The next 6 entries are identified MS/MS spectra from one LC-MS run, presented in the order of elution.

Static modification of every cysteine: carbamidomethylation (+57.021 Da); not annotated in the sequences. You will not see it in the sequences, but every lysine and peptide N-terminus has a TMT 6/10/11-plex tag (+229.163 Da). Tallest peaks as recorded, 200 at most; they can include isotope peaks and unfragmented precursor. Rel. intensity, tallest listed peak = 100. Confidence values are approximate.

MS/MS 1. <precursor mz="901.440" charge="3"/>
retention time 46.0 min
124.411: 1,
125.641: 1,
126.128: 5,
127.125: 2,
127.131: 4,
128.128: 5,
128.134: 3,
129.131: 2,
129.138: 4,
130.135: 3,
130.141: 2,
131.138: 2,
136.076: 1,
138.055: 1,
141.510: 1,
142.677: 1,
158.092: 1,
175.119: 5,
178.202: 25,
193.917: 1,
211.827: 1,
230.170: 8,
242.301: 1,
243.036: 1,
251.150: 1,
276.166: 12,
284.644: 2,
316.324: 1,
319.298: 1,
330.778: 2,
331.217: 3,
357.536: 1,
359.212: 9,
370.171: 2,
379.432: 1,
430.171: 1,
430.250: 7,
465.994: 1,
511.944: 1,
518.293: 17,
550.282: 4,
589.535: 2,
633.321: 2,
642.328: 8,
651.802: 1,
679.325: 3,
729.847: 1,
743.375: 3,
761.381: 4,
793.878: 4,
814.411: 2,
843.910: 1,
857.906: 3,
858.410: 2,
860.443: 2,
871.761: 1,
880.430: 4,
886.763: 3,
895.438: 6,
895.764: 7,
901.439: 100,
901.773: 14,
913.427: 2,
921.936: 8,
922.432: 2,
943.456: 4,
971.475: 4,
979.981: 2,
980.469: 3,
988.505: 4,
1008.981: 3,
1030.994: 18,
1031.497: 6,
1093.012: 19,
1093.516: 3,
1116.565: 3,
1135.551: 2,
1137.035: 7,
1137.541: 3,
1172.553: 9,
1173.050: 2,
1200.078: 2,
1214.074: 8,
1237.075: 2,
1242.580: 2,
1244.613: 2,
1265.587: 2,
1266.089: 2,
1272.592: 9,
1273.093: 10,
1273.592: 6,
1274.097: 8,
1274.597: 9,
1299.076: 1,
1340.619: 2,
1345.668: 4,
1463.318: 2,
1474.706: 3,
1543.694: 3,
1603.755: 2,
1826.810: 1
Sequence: EAPDTAEREETQQQVQDLETR - 99%
Modified residues: only the fixed ones | Calculated mass: 2701.2994 Da | Bonds covered: 18 of 20 | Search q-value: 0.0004 | Residues whose order the peaks leave open: P3-D4, L18-E19
Annotation:
mz,ion
175.119,y1 +R
276.166,y2 +T
518.293,y4 +LE
633.321,y5 +D
761.381,y6 +Q
860.443,y7 +V
988.505,y8 +Q
1116.565,y9 +Q
1244.613,y10 +Q
1345.668,y11 +T
1474.706,y12 +E
1603.755,y13 +E
880.430,y14²⁺ +R
980.469,y16²⁺ +AE
1030.994,y17²⁺ +T
1137.035,y19²⁺ +PD
1172.553,y20²⁺ +A
359.212,b1 +E
430.250,b2 +A
642.328,b4 +PD
743.375,b5 +T
814.411,b6 +A
943.456,b7 +E
550.282,b8²⁺ +R
679.325,b10²⁺ +EE
729.847,b11²⁺ +T
793.878,b12²⁺ +Q
857.906,b13²⁺ +Q
921.936,b14²⁺ +Q
971.475,b15²⁺ +V
1093.012,b17²⁺ +QD
1214.074,b19²⁺ +LE
158.092,y1-NH3
1340.619,b10-NH3
913.427,b14-NH3²⁺
331.217,a1
895.438,parent-H2O³⁺
901.439,parent³⁺
230.170,whole tag
126.128,reporter ion
127.125,reporter ion
127.131,reporter ion
128.128,reporter ion
128.134,reporter ion
129.131,reporter ion
129.138,reporter ion
130.135,reporter ion
130.141,reporter ion
131.138,reporter ion
858.410,b13²⁺ M+1
895.764,parent-H2O³⁺ M+1
901.773,parent³⁺ M+1
922.432,b14²⁺ M+1
1031.497,y17²⁺ M+1
1093.516,b17²⁺ M+1
1137.541,y19²⁺ M+1
1173.050,y20²⁺ M+1

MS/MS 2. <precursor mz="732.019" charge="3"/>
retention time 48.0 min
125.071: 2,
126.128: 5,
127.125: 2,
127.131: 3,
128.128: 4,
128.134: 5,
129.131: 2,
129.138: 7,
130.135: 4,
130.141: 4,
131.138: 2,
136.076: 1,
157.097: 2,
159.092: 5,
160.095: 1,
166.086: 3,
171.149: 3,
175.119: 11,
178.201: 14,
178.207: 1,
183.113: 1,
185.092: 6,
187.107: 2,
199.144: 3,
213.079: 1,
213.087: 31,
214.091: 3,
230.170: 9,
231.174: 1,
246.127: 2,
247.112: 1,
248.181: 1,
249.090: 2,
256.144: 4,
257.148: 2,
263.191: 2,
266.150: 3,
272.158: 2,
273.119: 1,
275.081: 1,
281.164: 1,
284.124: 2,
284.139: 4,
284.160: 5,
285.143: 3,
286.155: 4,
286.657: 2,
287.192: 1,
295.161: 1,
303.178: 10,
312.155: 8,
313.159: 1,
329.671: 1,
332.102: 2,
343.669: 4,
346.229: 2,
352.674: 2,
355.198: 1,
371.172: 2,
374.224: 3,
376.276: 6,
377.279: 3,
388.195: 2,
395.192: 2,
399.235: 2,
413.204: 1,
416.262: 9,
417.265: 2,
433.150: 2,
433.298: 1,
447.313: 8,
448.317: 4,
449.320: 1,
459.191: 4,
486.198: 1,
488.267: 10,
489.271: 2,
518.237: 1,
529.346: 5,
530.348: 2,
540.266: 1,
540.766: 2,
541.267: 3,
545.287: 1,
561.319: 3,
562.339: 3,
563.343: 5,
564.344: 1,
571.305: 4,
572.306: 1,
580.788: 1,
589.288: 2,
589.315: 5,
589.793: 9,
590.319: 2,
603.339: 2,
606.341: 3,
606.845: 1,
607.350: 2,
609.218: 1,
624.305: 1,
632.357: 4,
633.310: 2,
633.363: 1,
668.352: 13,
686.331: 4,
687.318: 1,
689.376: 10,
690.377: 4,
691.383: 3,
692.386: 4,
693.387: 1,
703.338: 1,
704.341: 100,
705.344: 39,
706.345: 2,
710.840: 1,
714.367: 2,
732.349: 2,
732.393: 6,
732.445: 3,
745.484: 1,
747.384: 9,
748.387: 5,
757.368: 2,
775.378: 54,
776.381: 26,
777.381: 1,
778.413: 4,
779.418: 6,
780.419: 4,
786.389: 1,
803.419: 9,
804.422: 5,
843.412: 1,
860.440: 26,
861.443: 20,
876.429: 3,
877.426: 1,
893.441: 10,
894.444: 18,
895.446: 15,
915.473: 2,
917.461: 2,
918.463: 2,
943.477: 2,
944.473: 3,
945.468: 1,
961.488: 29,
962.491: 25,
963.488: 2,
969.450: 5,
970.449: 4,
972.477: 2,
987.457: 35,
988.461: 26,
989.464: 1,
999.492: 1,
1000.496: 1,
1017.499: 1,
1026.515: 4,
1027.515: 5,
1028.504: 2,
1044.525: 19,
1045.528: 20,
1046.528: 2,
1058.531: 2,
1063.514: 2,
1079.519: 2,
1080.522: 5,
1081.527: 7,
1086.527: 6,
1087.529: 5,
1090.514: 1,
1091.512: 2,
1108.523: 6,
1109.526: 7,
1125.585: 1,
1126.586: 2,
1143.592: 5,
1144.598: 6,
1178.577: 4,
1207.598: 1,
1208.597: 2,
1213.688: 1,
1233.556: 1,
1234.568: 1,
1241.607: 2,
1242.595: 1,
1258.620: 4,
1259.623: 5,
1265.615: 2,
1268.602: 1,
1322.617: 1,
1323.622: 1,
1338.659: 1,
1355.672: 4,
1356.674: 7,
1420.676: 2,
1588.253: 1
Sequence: GSNTDAPDVM[+15.9949]TGNCLLQR - 99%
Modified residues: oxidation on M10 | Calculated mass: 2193.0357 Da | Bonds covered: 17 of 17 | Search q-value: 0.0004 | Residues whose order the peaks leave open: none
Annotation:
mz,ion
175.119,y1 +R
303.178,y2 +Q
416.262,y3 +L
529.346,y4 +L
689.376,y5 +C
803.419,y6 +N
860.440,y7 +G
961.488,y8 +T
1108.523,y9 +M[+15.9949]
1207.598,y10 +V
1322.617,y11 +D
287.192,b1 +G
374.224,b2 +S
488.267,b3 +N
589.315,b4 +T
704.341,b5 +D
775.378,b6 +A
987.457,b8 +PD
1086.527,b9 +V
1233.556,b10 +M[+15.9949]
399.235,y3-NH3
786.389,y6-NH3
843.412,y7-NH3
943.477,y8-H2O
1044.525,y9-CH4SO
1090.514,y9-H2O
1143.592,y10-CH4SO
1258.620,y11-CH4SO
1355.672,y12-CH4SO
571.305,b4-H2O
686.331,b5-H2O
687.318,b5-NH3
757.368,b6-H2O
969.450,b8-H2O
346.229,a2
561.319,a4
747.384,a6
1058.531,a9
185.092,internal-PD-CO
213.087,internal-PD
247.112,internal-VM[+15.9949]
249.090,internal-M[+15.9949]T
273.119,internal-TGN
275.081,internal-NC
284.124,internal-DAP
312.155,internal-PDV
332.102,internal-GNC
433.150,internal-TGNC
459.191,internal-PDVM[+15.9949]
230.170,whole tag
126.128,reporter ion
127.125,reporter ion
127.131,reporter ion
128.128,reporter ion
128.134,reporter ion
129.131,reporter ion
129.138,reporter ion
130.135,reporter ion
130.141,reporter ion
131.138,reporter ion
214.091,internal-PD M+1
231.174,whole tag M+1
313.159,internal-PDV M+1
417.265,y3 M+1
489.271,b3 M+1
530.348,y4 M+1
572.306,b4-H2O M+1
590.319,b4 M+1
690.377,y5 M+1
691.383,y5 M+2
705.344,b5 M+1
706.345,b5 M+2
748.387,a6 M+1
776.381,b6 M+1
777.381,b6 M+2
804.422,y6 M+1
861.443,y7 M+1
962.491,y8 M+1
963.488,y8 M+2
970.449,b8-H2O M+1
988.461,b8 M+1
989.464,b8 M+2
1045.528,y9-CH4SO M+1
1046.528,y9-CH4SO M+2
1087.529,b9 M+1
1109.526,y9 M+1
1144.598,y10-CH4SO M+1
1208.597,y10 M+1
1234.568,b10 M+1
1259.623,y11-CH4SO M+1
1323.622,y11 M+1

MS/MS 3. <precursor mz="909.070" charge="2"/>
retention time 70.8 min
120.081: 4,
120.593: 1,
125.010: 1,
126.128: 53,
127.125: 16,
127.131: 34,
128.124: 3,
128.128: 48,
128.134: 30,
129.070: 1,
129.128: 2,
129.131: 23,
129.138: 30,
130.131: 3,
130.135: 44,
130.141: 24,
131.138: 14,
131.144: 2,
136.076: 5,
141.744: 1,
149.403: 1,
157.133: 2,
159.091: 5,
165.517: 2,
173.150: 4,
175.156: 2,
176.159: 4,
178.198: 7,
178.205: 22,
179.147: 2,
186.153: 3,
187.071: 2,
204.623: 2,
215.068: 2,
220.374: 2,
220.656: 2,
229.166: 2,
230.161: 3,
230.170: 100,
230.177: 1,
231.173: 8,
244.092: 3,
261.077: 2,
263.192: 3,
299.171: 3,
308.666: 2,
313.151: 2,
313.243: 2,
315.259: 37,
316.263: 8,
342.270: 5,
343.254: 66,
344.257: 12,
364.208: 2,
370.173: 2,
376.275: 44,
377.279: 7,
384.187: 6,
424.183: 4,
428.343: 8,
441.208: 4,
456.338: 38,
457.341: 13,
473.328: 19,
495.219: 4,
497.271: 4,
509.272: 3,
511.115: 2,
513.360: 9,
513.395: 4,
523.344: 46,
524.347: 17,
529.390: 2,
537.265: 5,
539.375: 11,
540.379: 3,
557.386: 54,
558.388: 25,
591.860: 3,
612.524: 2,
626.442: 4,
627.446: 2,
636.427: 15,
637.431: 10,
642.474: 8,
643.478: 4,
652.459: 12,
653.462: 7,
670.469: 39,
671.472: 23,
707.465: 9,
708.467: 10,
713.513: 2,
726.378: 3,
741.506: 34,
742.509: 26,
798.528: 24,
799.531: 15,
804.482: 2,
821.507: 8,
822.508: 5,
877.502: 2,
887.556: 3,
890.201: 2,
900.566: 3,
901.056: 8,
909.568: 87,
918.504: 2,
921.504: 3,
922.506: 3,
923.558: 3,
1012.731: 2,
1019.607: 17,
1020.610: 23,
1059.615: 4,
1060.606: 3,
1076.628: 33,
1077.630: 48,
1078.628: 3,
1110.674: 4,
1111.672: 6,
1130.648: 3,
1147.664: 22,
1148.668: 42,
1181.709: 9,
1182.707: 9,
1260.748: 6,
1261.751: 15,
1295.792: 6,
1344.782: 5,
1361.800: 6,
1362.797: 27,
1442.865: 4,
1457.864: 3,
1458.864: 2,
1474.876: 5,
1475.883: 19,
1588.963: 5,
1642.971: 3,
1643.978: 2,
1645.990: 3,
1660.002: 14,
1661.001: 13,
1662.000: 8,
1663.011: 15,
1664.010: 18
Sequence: IITLAGPTNAIFK - 99%
Modified residues: only the fixed ones | Calculated mass: 1816.1228 Da | Bonds covered: 11 of 12 | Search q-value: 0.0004 | Residues whose order the peaks leave open: P7-T8
Annotation:
mz,ion
376.275,y1 +K
523.344,y2 +F
636.427,y3 +I
707.465,y4 +A
821.507,y5 +N
1019.607,y7 +PT
1076.628,y8 +G
1147.664,y9 +A
1260.748,y10 +L
1361.800,y11 +T
1474.876,y12 +I
343.254,b1 +I
456.338,b2 +I
557.386,b3 +T
670.469,b4 +L
741.506,b5 +A
798.528,b6 +G
1110.674,b9 +PTN
1181.709,b10 +A
804.482,y5-NH3
1130.648,y9-NH3
1344.782,y11-NH3
1457.864,y12-NH3
539.375,b3-H2O
652.459,b4-H2O
315.259,a1
428.343,a2
529.390,a3
642.474,a4
713.513,a5
299.171,internal-NAI
313.151,internal-PTN
370.173,internal-GPTN
384.187,internal-PTNA
497.271,internal-PTNAI
120.081,imm F
230.170,whole tag
126.128,reporter ion
127.125,reporter ion
127.131,reporter ion
128.124,reporter ion
128.128,reporter ion
128.134,reporter ion
129.128,reporter ion
129.131,reporter ion
129.138,reporter ion
130.131,reporter ion
130.135,reporter ion
130.141,reporter ion
131.138,reporter ion
131.144,reporter ion
231.173,whole tag M+1
316.263,a1 M+1
344.257,b1 M+1
377.279,y1 M+1
457.341,b2 M+1
524.347,y2 M+1
540.379,b3-H2O M+1
558.388,b3 M+1
637.431,y3 M+1
643.478,a4 M+1
653.462,b4-H2O M+1
671.472,b4 M+1
742.509,b5 M+1
799.531,b6 M+1
822.508,y5 M+1
1182.707,b10 M+1
1458.864,y12-NH3 M+1

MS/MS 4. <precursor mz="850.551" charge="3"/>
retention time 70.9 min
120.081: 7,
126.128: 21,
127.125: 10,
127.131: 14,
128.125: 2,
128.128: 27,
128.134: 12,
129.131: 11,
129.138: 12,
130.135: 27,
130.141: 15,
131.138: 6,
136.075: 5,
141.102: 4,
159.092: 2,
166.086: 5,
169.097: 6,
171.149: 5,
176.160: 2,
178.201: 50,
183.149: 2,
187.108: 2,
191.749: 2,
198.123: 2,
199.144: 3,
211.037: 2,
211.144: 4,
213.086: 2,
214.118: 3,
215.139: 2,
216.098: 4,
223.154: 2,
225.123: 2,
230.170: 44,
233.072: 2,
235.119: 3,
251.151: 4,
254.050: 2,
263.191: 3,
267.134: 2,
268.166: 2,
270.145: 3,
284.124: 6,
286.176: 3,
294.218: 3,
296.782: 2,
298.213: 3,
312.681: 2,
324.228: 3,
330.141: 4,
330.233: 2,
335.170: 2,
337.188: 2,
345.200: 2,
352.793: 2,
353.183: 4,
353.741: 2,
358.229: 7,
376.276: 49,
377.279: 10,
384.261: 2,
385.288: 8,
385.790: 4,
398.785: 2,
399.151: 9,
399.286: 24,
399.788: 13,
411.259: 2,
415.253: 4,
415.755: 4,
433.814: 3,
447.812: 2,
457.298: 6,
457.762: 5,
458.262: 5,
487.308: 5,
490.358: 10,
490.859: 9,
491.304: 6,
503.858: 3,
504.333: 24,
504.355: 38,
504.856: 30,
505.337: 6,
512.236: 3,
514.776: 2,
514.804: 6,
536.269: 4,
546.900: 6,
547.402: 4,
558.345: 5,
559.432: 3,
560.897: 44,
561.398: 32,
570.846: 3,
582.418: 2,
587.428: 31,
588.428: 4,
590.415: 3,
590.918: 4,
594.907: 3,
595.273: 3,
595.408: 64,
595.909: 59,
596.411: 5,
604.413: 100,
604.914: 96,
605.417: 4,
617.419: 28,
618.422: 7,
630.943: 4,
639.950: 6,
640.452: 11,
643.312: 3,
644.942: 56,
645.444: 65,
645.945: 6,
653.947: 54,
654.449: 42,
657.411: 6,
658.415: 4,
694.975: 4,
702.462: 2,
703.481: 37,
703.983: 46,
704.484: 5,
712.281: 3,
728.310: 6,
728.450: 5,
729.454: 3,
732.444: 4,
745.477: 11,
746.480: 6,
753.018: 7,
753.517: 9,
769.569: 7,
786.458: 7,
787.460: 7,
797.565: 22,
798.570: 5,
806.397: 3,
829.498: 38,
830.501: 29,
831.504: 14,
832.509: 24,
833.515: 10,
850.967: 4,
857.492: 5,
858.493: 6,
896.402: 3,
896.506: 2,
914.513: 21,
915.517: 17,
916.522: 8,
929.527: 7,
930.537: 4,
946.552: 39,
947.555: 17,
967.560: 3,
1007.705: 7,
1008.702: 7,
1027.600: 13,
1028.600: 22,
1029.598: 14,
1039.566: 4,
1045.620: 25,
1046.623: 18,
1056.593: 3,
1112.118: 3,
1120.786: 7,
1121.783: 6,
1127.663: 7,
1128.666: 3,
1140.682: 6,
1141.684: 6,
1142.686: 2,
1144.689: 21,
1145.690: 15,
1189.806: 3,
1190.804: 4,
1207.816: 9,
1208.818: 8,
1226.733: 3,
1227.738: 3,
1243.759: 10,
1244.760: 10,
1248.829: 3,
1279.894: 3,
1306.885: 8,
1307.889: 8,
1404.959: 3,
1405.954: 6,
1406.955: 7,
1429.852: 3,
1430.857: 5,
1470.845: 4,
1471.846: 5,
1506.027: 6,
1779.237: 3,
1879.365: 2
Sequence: KPIPLLSVVVVNSQLQK - 99%
Modified residues: only the fixed ones | Calculated mass: 2548.6289 Da | Bonds covered: 15 of 16 | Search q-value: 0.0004 | Residues whose order the peaks leave open: P2-I3
Annotation:
mz,ion
376.276,y1 +K
504.333,y2 +Q
617.419,y3 +L
745.477,y4 +Q
832.509,y5 +S
946.552,y6 +N
1045.620,y7 +V
1144.689,y8 +V
1243.759,y9 +V
1429.852,y11 +SV
587.428,b1 +K
294.218,b1²⁺
797.565,b3 +PI
399.286,b3²⁺
447.812,b4²⁺ +P
1007.705,b5 +L
504.355,b5²⁺
1120.786,b6 +L
560.897,b6²⁺
1207.816,b7 +S
604.413,b7²⁺
1306.885,b8 +V
653.947,b8²⁺
1405.954,b9 +V
703.481,b9²⁺
753.018,b10²⁺ +V
487.308,y2-NH3
728.450,y4-NH3
929.527,y6-NH3
1028.600,y7-NH3
514.804,y7-NH3²⁺
1127.663,y8-NH3
1226.733,y9-NH3
1189.806,b7-H2O
595.408,b7-H2O²⁺
644.942,b8-H2O²⁺
694.975,b9-NH3²⁺
559.432,a1
769.569,a3
169.097,internal-SV-H2O
171.149,internal-VV-CO
183.149,internal-PI-CO
187.108,internal-SV
199.144,internal-VV
211.144,internal-PI
214.118,internal-VN
216.098,internal-SQ
268.166,internal-SVV-H2O
286.176,internal-SVV
298.213,internal-VVV
324.228,internal-IPL
330.141,internal-NSQ
411.259,internal-PLLS
230.170,whole tag
126.128,reporter ion
127.125,reporter ion
127.131,reporter ion
128.125,reporter ion
128.128,reporter ion
128.134,reporter ion
129.131,reporter ion
129.138,reporter ion
130.135,reporter ion
130.141,reporter ion
131.138,reporter ion
377.279,y1 M+1
399.788,b3²⁺ M+1
504.856,b5²⁺ M+1
505.337,y2 M+1
561.398,b6²⁺ M+1
588.428,b1 M+1
595.909,b7-H2O²⁺ M+1
596.411,b7-H2O²⁺ M+2
604.914,b7²⁺ M+1
605.417,b7²⁺ M+2
618.422,y3 M+1
645.444,b8-H2O²⁺ M+1
645.945,b8-H2O²⁺ M+2
654.449,b8²⁺ M+1
703.983,b9²⁺ M+1
704.484,b9²⁺ M+2
729.454,y4-NH3 M+1
746.480,y4 M+1
753.517,b10²⁺ M+1
798.570,b3 M+1
833.515,y5 M+1
930.537,y6-NH3 M+1
947.555,y6 M+1
1008.702,b5 M+1
1029.598,y7-NH3 M+1
1046.623,y7 M+1
1121.783,b6 M+1
1128.666,y8-NH3 M+1
1145.690,y8 M+1
1190.804,b7-H2O M+1
1208.818,b7 M+1
1227.738,y9-NH3 M+1
1244.760,y9 M+1
1307.889,b8 M+1
1406.955,b9 M+1
1430.857,y11 M+1
Further peaks fit a co-eluting peptide: QVTVEAGILLTDLHPQLDK (3+), giving b2 457.298, y2 491.304, b3 558.345, b4 657.411, y4 732.444, b5 786.458, y5 829.498, b6 857.492, b7 914.513, b8 1027.600, b9 1140.682

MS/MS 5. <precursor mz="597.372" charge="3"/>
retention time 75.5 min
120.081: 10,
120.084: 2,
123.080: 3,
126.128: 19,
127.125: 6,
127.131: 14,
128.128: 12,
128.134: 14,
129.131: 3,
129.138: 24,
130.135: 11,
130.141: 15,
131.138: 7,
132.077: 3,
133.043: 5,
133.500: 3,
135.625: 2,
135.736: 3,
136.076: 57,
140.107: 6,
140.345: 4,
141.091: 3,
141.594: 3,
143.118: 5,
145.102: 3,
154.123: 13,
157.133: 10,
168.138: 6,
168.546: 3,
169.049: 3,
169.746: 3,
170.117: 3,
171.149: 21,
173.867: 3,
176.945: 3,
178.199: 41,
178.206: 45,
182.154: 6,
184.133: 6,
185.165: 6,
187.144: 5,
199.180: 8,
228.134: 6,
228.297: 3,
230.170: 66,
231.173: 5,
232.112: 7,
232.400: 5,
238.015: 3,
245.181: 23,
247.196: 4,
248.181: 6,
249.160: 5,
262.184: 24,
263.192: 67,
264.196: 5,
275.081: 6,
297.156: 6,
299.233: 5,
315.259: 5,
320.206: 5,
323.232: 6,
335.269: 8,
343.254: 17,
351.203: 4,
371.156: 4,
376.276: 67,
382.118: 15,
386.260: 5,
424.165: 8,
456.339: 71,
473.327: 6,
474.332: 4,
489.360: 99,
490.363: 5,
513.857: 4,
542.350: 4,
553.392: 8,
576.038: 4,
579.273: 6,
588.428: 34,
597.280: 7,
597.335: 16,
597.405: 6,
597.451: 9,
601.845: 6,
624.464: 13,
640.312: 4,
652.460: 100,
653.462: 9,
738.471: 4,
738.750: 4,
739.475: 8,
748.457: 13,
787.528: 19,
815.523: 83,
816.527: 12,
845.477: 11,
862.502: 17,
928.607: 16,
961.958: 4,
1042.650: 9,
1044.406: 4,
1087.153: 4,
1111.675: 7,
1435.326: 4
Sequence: LLPVYLNCVLK - 99%
Modified residues: only the fixed ones | Calculated mass: 1789.0941 Da | Bonds covered: 10 of 10 | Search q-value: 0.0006 | Residues whose order the peaks leave open: none
Annotation:
mz,ion
376.276,y1 +K
489.360,y2 +L
245.181,y2²⁺
588.428,y3 +V
748.457,y4 +C
862.502,y5 +N
343.254,b1 +L
456.339,b2 +L
553.392,b3 +P
652.460,b4 +V
815.523,b5 +Y
928.607,b6 +L
1042.650,b7 +N
845.477,y5-NH3
315.259,a1
624.464,a4
787.528,a5
228.134,internal-LN
275.081,internal-NC
133.043,imm C(cam)
136.076,imm Y
230.170,whole tag
126.128,reporter ion
127.125,reporter ion
127.131,reporter ion
128.128,reporter ion
128.134,reporter ion
129.131,reporter ion
129.138,reporter ion
130.135,reporter ion
130.141,reporter ion
131.138,reporter ion
231.173,whole tag M+1
490.363,y2 M+1
653.462,b4 M+1
816.527,b5 M+1

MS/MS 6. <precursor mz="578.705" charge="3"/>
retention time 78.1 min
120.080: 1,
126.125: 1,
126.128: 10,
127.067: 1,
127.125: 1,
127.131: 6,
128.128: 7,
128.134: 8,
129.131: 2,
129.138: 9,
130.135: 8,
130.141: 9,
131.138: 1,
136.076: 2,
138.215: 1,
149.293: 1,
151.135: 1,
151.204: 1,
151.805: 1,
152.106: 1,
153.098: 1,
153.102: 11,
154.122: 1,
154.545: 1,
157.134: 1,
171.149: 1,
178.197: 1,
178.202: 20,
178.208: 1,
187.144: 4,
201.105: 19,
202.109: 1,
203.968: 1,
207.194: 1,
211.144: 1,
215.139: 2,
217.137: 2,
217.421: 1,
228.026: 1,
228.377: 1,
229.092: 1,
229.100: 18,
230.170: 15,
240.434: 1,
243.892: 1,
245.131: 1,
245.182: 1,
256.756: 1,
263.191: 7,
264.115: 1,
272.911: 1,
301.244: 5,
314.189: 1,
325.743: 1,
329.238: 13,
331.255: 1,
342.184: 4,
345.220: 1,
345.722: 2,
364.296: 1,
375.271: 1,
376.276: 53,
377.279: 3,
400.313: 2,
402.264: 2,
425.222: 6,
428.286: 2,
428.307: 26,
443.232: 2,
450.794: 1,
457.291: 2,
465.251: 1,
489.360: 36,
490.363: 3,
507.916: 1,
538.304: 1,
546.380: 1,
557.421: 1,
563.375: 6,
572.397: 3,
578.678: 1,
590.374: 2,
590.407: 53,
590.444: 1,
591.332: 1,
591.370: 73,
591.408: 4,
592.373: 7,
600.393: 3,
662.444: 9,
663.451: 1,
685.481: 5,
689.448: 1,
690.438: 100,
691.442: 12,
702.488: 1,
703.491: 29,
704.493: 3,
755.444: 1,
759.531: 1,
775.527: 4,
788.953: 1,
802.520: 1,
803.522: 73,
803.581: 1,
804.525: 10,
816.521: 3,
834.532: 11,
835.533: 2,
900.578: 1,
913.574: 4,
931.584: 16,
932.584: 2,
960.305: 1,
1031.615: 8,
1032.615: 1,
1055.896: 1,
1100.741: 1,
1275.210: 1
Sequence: VVYVLPMLTIK - 99%
Modified residues: only the fixed ones | Calculated mass: 1733.0931 Da | Bonds covered: 10 of 10 | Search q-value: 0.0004 | Residues whose order the peaks leave open: none
Annotation:
mz,ion
376.276,y1 +K
489.360,y2 +I
245.182,y2²⁺
590.407,y3 +T
703.491,y4 +L
834.532,y5 +M
931.584,y6 +P
329.238,b1 +V
428.307,b2 +V
591.370,b3 +Y
690.438,b4 +V
803.522,b5 +L
900.578,b6 +P
1031.615,b7 +M
572.397,y3-H2O
685.481,y4-H2O
816.521,y5-H2O
913.574,y6-H2O
457.291,y6-H2O²⁺
301.244,a1
400.313,a2
563.375,a3
662.444,a4
775.527,a5
187.144,internal-LT-CO
201.105,internal-PM-CO
211.144,internal-LP
215.139,internal-LT
217.137,internal-ML-CO
229.100,internal-PM
245.131,internal-ML
342.184,internal-LPM
443.232,internal-PMLT
136.076,imm Y
230.170,whole tag
126.125,reporter ion
126.128,reporter ion
127.125,reporter ion
127.131,reporter ion
128.128,reporter ion
128.134,reporter ion
129.131,reporter ion
129.138,reporter ion
130.135,reporter ion
130.141,reporter ion
131.138,reporter ion
202.109,internal-PM-CO M+1
377.279,y1 M+1
490.363,y2 M+1
592.373,b3 M+1
663.451,a4 M+1
691.442,b4 M+1
704.493,y4 M+1
804.525,b5 M+1
835.533,y5 M+1
932.584,y6 M+1
1032.615,b7 M+1

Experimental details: Sample: Mus musculus. Sample details: run type: fraction series; material: liver; genotype: Hlcs floxed; time: 24 h fasted; tmt mix: eGFP-injected control and iCre-injected Hlcs liver knockout; fraction: 23. Digest: trypsin. Instrument used: Orbitrap Fusion Lumos. Fragmentation used: HCD.